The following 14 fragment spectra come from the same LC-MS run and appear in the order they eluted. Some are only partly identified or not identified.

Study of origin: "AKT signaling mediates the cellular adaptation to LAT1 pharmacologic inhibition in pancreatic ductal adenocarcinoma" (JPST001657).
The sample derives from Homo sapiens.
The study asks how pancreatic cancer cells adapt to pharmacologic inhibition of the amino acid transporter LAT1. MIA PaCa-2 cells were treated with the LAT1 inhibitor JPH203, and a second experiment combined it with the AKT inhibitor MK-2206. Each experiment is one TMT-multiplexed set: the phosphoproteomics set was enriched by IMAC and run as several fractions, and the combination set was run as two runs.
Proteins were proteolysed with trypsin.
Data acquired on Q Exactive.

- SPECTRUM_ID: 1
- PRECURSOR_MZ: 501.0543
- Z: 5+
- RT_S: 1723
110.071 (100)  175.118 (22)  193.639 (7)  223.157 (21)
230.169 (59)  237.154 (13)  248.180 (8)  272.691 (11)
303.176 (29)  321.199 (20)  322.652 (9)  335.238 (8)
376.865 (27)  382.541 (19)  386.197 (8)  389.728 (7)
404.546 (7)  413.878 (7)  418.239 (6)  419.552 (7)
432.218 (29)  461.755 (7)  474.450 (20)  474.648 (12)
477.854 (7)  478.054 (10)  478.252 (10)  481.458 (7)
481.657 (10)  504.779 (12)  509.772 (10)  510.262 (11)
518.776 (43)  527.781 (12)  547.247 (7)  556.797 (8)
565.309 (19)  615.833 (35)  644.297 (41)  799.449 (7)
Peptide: (tmt)-RSVS(ph)HGSNHTQK(tmt)PDEQR
Assignment confidence: 0.90
Other possibilities: (tmt)-RS(ph)VSHGSNHTQK(tmt)PDEQR [0.10]
Calculated monoisotopic mass: 2500.2338 Da
Source protein: Protein PRRC2C (PRRC2C, Q9Y520)
Observed mass: 2500.235 Da
Order taken from the database: V3-H9, Q11-K12
Peak identities for the leading candidate:
imm(H): 110.071
y1: 175.118
b1++: 193.639
whole tag: 230.169
b2++: 237.154
y2: 303.176
b4-H3PO4++: 321.199
y5++: 322.652
b5-H3PO4++: 389.728
b6-H3PO4++: 418.239
y3: 432.218
b7-H3PO4++: 461.755
parent-H3PO4^5: 481.458
parent-H3PO4^5 isotope: 481.657
b8-H3PO4++: 518.776
y4: 547.247
y7-NH3++: 556.797
y7++: 565.309
y8++: 615.833
y5: 644.297

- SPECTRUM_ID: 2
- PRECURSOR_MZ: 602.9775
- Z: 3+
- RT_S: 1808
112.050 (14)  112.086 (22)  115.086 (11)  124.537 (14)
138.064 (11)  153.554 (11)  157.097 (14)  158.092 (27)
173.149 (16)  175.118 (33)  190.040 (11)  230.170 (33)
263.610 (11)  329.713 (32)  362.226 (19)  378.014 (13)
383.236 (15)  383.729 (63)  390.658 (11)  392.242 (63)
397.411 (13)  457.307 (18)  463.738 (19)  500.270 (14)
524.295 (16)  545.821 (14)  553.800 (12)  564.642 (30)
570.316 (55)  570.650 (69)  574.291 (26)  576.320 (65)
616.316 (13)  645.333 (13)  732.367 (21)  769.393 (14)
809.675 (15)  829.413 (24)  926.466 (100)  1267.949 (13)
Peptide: (tmt)-ARSRT(ph)PPSAPSQSR
Assignment confidence: 0.95
Other possibilities: none
Calculated monoisotopic mass: 1805.9100 Da
Source protein: Serine/arginine repetitive matrix protein 2 (SRRM2, Q9UQ35)
Observed mass: 1805.911 Da
Order taken from the database: A1-R2, S3-T5, P10-S13
Peak identities:
imm(R-NH3): 112.086
y1-NH3: 158.092
y1: 175.118
whole tag: 230.170
b5-H3PO4++: 392.242
b2: 457.307
y9++: 463.738
parent-H3PO4+++: 570.316
parent-H3PO4+++ isotope: 570.650
y5: 574.291
y6: 645.333
y7: 732.367
y8: 829.413
y9: 926.466

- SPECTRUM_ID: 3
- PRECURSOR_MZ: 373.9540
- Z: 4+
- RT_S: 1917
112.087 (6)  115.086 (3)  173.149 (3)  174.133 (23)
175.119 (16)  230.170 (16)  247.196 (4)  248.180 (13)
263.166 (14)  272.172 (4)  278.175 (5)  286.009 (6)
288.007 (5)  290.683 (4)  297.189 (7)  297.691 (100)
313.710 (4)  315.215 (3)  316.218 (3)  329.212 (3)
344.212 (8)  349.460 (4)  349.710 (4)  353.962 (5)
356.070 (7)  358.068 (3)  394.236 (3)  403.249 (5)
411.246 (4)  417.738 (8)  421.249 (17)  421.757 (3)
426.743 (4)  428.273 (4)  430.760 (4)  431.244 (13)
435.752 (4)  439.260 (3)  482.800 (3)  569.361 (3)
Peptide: (tmt)-NSISRT(ph)PPRR
Assignment confidence: 0.90
Other possibilities: (tmt)-NSIS(ph)RTPPRR [0.05]
Calculated monoisotopic mass: 1491.7874 Da
Source protein: Katanin p80 WD40 repeat-containing subunit B1 (KATNB1, Q9BVA0)
Observed mass: 1491.787 Da
Order taken from the database: I3-R5, P8-R9
Peak identities for the leading candidate:
imm(R-NH3): 112.087
y1: 175.119
whole tag: 230.170
y4++: 263.166
a1: 316.218
b1: 344.212
parent-H3PO4++++: 349.460
parent-H3PO4++++ isotope: 349.710
b5++: 394.236
a2: 403.249
y3-NH3: 411.246
y3: 428.273
b2: 431.244
b6-H3PO4++: 435.752

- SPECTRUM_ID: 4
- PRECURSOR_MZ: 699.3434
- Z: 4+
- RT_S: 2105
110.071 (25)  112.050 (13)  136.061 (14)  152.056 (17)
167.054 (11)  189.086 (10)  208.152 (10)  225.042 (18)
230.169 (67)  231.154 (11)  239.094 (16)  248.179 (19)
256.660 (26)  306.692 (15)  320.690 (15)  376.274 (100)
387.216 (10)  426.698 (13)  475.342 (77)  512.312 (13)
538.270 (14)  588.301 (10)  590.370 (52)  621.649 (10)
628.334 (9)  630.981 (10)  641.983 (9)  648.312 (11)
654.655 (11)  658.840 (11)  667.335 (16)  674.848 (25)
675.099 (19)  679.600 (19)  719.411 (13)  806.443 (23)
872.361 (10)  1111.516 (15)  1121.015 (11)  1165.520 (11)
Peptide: (tmt)-RGS(ph)QNSSEHRPPASSTSEDVK(tmt)
Assignment confidence: 0.90
Other possibilities: none
Calculated monoisotopic mass: 2793.3449 Da
Source protein: Zinc finger protein 609 (ZNF609, O15014)
Observed mass: 2793.344 Da
Order taken from the database: R1-N5, S6-T16
Peak identities:
imm(H): 110.071
int ST: 189.086
whole tag: 230.169
b3-H3PO4++: 256.660
b4-H3PO4++: 320.690
y1: 376.274
b5++: 426.698
y2: 475.342
b3-H3PO4: 512.312
y3: 590.370
parent-H3PO4++++: 674.848
parent-H3PO4++++ isotope: 675.099
y4: 719.411
y5: 806.443
b19-H3PO4++: 1111.516

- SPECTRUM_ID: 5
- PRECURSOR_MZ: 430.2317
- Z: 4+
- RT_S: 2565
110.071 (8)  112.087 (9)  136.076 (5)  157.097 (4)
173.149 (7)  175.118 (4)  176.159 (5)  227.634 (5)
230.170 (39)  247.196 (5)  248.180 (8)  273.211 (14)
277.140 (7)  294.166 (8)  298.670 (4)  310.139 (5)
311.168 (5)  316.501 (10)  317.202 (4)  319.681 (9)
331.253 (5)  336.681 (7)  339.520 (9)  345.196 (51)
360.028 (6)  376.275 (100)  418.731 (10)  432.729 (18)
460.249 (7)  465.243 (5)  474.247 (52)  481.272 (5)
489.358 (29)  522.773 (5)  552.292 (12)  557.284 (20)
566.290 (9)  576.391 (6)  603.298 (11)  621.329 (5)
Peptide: (tmt)-DHRPET(ph)PSIK(tmt)
Assignment confidence: 0.99
Other possibilities: none
Calculated monoisotopic mass: 1716.8966 Da
Source protein: PH and SEC7 domain-containing protein 3 (PSD3, Q9NYI0)
Observed mass: 1716.898 Da
Order taken from the database: H2-R3, P4-E5, T6-P7
Peak identities:
imm(H): 110.071
imm(R-NH3): 112.087
whole tag: 230.170
int HR: 294.166
b3-NH3++: 311.168
a1: 317.202
b3++: 319.681
b1: 345.196
y1: 376.275
y5-H2O++: 418.731
b5++: 432.729
b6-H3PO4++: 474.247
y2: 489.358
b7-H3PO4++: 522.773
b8-H3PO4++: 566.290
y3: 576.391
b3-NH3: 621.329

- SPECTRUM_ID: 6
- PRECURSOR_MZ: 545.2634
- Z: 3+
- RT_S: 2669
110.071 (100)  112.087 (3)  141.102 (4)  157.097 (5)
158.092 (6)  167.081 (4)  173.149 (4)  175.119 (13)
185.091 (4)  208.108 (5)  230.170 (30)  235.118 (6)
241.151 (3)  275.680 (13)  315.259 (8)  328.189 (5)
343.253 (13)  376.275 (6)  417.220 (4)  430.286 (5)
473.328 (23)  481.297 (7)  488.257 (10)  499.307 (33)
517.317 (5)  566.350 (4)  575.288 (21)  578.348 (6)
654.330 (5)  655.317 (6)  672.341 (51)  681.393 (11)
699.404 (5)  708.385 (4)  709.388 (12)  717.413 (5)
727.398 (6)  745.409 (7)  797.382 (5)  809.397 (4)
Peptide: (tmt)-ISS(ph)PMHPSAGGQR
Assignment confidence: 0.98
Other possibilities: none
Calculated monoisotopic mass: 1632.7646 Da
Source protein: Transcription elongation factor SPT5 (SUPT5H, O00267)
Observed mass: 1632.768 Da
Order taken from the database: S3-M5, G10-Q12
Peak identities:
imm(H): 110.071
imm(R-NH3): 112.087
int PS-CO: 157.097
y1-NH3: 158.092
int PS-H2O: 167.081
y1: 175.119
int PS: 185.091
whole tag: 230.170
int HP: 235.118
a1: 315.259
b1: 343.253
y4: 417.220
b2: 430.286
y5: 488.257
b3-H3PO4: 499.307
y6: 575.288
y7-H2O: 654.330
y7-NH3: 655.317
y7: 672.341
b5-H3PO4: 727.398
y8: 809.397

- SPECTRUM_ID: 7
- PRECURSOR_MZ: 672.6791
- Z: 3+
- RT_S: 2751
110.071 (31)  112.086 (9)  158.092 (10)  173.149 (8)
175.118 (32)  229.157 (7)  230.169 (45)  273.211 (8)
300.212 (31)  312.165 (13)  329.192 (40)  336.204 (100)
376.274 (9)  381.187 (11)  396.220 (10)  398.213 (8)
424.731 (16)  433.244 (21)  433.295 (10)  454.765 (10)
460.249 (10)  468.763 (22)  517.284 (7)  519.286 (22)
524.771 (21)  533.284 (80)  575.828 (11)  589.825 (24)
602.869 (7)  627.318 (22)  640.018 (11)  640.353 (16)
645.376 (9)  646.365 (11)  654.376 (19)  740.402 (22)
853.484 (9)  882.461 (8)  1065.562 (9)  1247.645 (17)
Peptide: (tmt)-ARVDHGAEIITQS(ph)PGR
Assignment confidence: 0.98
Other possibilities: none
Calculated monoisotopic mass: 2015.0152 Da
Source protein: Microtubule-associated protein 2 (MAP2, P11137)
Observed mass: 2015.015 Da
Order taken from the database: A1-R2, V3-D4, H5-G6, T11-S13, P14-G15
Peak identities:
imm(H): 110.071
imm(R-NH3): 112.086
y1-NH3: 158.092
y1: 175.118
b2++: 229.157
whole tag: 230.169
a1: 273.211
y3-NH3: 312.165
y3: 329.192
b4++: 336.204
b5-NH3++: 396.220
y4-H3PO4: 398.213
b6-NH3++: 424.731
b6++: 433.244
b7-NH3++: 460.249
b7++: 468.763
b8-NH3++: 524.771
b8++: 533.284
b9++: 589.825
y6-H3PO4: 627.318
parent-H3PO4+++: 640.018
parent-H3PO4+++ isotope: 640.353
b10++: 646.365
b4-NH3: 654.376
y7-H3PO4: 740.402
y8-H3PO4: 853.484
b8: 1065.562
y12-H3PO4: 1247.645

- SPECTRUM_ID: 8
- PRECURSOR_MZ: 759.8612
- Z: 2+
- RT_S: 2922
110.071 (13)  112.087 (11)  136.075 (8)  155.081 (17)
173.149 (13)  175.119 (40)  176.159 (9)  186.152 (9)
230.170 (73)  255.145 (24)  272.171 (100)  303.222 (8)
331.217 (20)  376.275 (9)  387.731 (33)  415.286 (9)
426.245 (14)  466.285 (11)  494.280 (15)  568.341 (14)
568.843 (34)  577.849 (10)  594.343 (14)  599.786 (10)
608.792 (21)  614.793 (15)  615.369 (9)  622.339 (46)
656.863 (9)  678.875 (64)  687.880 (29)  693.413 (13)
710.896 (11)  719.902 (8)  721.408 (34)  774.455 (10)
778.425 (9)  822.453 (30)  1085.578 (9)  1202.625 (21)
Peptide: (tmt)-TYQVTPM(ox)T(ph)PR
Assignment confidence: 0.90
Other possibilities: none
Calculated monoisotopic mass: 1517.7152 Da
Source protein: Disks large-associated protein 5 (DLGAP5, Q15398)
Observed mass: 1517.708 Da
Order taken from the database: P6-T8
Peak identities:
imm(R-NH3): 112.087
imm(Y): 136.075
y1: 175.119
whole tag: 230.170
y2-NH3: 255.145
y2: 272.171
a1: 303.222
b1: 331.217
a2: 466.285
b2: 494.280
a3: 594.343
b3: 622.339
a4: 693.413
b4: 721.408
b5: 822.453

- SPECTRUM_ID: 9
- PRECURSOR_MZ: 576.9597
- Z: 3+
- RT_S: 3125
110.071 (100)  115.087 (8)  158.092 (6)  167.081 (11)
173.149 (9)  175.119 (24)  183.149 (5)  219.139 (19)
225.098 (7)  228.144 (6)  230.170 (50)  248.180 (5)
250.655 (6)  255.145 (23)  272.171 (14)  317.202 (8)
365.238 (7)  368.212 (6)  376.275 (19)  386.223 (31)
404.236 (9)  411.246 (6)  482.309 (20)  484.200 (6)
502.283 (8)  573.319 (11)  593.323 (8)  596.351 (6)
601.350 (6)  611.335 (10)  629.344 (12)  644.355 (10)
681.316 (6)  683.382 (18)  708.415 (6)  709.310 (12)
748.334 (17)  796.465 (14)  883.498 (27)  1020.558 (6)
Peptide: (tmt)-SS(ph)PQHSLSNPLPR
Assignment confidence: 0.98
Other possibilities: none
Calculated monoisotopic mass: 1727.8559 Da
Source protein: Serine/threonine-protein kinase tousled-like 2 (TLK2, Q86UE8)
Observed mass: 1727.857 Da
Order taken from the database: P3-Q4, P10-L11
Peak identities:
imm(H): 110.071
y1-NH3: 158.092
y1: 175.119
int HS: 225.098
whole tag: 230.170
y2-NH3: 255.145
y2: 272.171
b1: 317.202
b2-H3PO4: 386.223
y4: 482.309
b2: 484.200
y5: 596.351
b4-H3PO4: 611.335
a4: 681.316
y6: 683.382
b4: 709.310
y7: 796.465
y8: 883.498
y9: 1020.558

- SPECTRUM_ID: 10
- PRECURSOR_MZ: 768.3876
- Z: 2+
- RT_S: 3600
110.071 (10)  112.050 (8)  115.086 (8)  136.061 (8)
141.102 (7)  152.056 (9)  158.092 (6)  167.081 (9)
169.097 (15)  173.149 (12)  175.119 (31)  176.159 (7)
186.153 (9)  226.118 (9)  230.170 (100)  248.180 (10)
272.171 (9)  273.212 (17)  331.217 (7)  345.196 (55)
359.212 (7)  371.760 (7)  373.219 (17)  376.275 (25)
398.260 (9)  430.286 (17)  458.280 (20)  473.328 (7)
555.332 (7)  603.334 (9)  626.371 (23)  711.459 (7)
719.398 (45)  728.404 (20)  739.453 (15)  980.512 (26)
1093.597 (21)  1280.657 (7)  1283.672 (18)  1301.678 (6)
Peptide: (tmt)-DLPAIQES(ph)PTR
Assignment confidence: 0.98
Other possibilities: none
Calculated monoisotopic mass: 1534.7595 Da
Source protein: Regulator of G-protein signaling 3 (RGS3, P49796)
Observed mass: 1534.761 Da
Order taken from the database: Q6-S8, P9-T10
Peak identities:
int PA-CO: 141.102
y1-NH3: 158.092
int PA: 169.097
y1: 175.119
whole tag: 230.170
b1: 345.196
y3: 373.219
a2: 430.286
b2: 458.280
b3: 555.332
b4: 626.371
a5: 711.459
parent-H3PO4++: 719.398
b5: 739.453
y9-H3PO4: 980.512
y10-H3PO4: 1093.597

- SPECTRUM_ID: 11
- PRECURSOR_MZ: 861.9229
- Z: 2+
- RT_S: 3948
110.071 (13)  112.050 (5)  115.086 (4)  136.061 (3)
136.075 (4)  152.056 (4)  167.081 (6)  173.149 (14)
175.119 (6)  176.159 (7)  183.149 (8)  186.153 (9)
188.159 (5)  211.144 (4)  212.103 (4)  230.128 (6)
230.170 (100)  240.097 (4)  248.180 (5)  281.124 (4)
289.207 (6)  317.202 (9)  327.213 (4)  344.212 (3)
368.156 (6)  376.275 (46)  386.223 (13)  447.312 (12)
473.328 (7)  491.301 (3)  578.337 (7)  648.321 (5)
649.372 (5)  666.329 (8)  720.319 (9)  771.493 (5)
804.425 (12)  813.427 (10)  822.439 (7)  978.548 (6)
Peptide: (tmt)-SSFDGAS(ph)LASDK(tmt)
Assignment confidence: 0.55
Other possibilities: (tmt)-SS(ph)FDGASLASDK(tmt) [0.40]
Source protein: GRAM domain-containing protein 2B (GRAMD2B, Q96HH9)
Observed mass: 1721.831 Da
Peak identities for the leading candidate:
whole tag: 230.170
a1: 289.207
b1: 317.202
y1: 376.275
b2-H2O: 386.223
y2: 491.301
y3: 578.337
b4-H2O: 648.321
y4: 649.372
b4: 666.329

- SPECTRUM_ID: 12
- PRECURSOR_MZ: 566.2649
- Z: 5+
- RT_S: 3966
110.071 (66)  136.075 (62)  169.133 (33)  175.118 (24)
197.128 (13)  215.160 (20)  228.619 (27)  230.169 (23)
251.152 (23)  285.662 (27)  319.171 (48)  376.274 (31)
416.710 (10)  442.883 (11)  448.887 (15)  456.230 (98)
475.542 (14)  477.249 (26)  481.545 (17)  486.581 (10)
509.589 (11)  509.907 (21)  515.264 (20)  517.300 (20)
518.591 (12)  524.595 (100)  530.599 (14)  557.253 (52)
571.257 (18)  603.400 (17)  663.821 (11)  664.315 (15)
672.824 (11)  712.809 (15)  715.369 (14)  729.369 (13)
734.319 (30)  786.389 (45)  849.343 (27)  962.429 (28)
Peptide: (tmt)-RDS(ph)FDDRGPSLNPVLDYDHGSR
Assignment confidence: 0.99
Other possibilities: none
Calculated monoisotopic mass: 2826.2925 Da
Source protein: Matrin-3 (MATR3, P43243)
Observed mass: 2826.288 Da
Order taken from the database: R1-D2, S3-S10, L11-N12, P13-V14, G20-S21
Peak identities:
imm(H): 110.071
imm(Y): 136.075
int PV-CO: 169.133
y1: 175.118
int PV: 197.128
y4++: 228.619
whole tag: 230.169
b2++: 251.152
b3-H3PO4++: 285.662
y3: 319.171
b5-H3PO4++: 416.710
y4: 456.230
b10+++: 481.545
b12+++: 557.253
y5: 571.257
b10-H3PO4++: 672.824
b10-H2O++: 712.809
b11-H3PO4++: 729.369
y6: 734.319
b12-H3PO4++: 786.389
y7: 849.343
y8: 962.429

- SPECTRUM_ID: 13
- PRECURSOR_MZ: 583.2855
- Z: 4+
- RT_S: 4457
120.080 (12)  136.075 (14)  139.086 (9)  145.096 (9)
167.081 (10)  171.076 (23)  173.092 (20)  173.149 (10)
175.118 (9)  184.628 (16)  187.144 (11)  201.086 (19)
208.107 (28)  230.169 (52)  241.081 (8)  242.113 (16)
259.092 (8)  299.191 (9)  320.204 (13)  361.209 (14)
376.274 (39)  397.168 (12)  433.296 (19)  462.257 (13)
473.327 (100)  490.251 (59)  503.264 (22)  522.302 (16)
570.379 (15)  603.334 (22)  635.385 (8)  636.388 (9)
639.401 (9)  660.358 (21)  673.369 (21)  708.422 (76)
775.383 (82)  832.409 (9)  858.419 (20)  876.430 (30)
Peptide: (tmt)-MEIGDTLSTAEESS(ph)PPK(tmt)
Assignment confidence: 0.95
Other possibilities: none
Calculated monoisotopic mass: 2329.1166 Da
Source protein: Histone-lysine N-methyltransferase SETD2 (SETD2, Q9BYW2)
Observed mass: 2329.113 Da
Order taken from the database: L7-S14
Peak identities:
int TA-CO: 145.096
int TA: 173.092
int AE: 201.086
whole tag: 230.169
int EE-H2O: 241.081
int EE: 259.092
y4-H3PO4++: 320.204
b1: 361.209
y1: 376.274
a2: 462.257
y2: 473.327
b2: 490.251
y3: 570.379
b3: 603.334
y4-H3PO4: 639.401
b4: 660.358
b5: 775.383
b6-H2O: 858.419
b6: 876.430

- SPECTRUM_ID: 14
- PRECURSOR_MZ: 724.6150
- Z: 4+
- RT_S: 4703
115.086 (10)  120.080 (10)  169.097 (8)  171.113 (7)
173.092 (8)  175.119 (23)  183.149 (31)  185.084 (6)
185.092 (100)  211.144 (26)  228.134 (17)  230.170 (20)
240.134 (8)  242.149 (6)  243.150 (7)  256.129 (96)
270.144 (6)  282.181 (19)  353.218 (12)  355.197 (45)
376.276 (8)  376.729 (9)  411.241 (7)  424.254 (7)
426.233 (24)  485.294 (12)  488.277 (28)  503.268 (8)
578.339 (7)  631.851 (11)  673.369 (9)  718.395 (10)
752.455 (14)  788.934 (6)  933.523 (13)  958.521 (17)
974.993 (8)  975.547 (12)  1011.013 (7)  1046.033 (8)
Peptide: (ac)-AAAVAAPLAAGGEEAAATTSVPGS(ph)PGLPGRR
Assignment confidence: 0.90
Other possibilities: none
Calculated monoisotopic mass: 2894.4288 Da
Source protein: Leucine-rich repeat and calponin homology domain-containing protein 4 (LRCH4, O75427)
Observed mass: 2894.431 Da
Order taken from the database: A1-A2, A6-S24, P25-L27, P28-R30
Peak identities:
int AP: 169.097
int AV: 171.113
int AT: 173.092
y1: 175.119
int PL-CO: 183.149
b2: 185.092
int PL: 211.144
a3: 228.134
int AAP: 240.134
int AAV: 242.149
y4++: 243.150
b3: 256.129
int APL: 282.181
int AAPL: 353.218
b4: 355.197
y7++: 376.729
y8-H3PO4++: 411.241
b5: 426.233
y4: 485.294
y10-H3PO4++: 488.277
int PGLPGR: 578.339
y13-H3PO4++: 631.851
y7: 752.455
y17-H3PO4++: 788.934
y21-H3PO4++: 974.993
y10-H3PO4: 975.547
y23-H3PO4++: 1046.033